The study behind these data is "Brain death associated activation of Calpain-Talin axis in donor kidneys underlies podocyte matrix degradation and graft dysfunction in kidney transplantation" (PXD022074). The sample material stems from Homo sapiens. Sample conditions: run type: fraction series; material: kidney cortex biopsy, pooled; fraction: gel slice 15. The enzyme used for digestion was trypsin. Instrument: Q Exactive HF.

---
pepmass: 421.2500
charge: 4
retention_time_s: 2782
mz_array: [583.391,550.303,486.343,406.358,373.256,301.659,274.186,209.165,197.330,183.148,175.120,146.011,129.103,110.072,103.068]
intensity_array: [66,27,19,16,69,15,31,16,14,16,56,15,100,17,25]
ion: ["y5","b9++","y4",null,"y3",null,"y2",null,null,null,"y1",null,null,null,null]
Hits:
* AC(+57.02)RELELKVPLVVR	90%
Mods: carbamidomethylation on C2
Calculated monoisotopic mass: 1680.9709 Da
Mass error: -0.0 ppm
Intensity explained: 53%
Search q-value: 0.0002
Protein: Succinate--CoA ligase [GDP-forming] subunit beta, mitochondrial (SUCLG2, Q96I99)
Protein's organism: Homo sapiens
Precursor neutral mass: 1680.971 Da
Residues the ladder does not order: A1-V9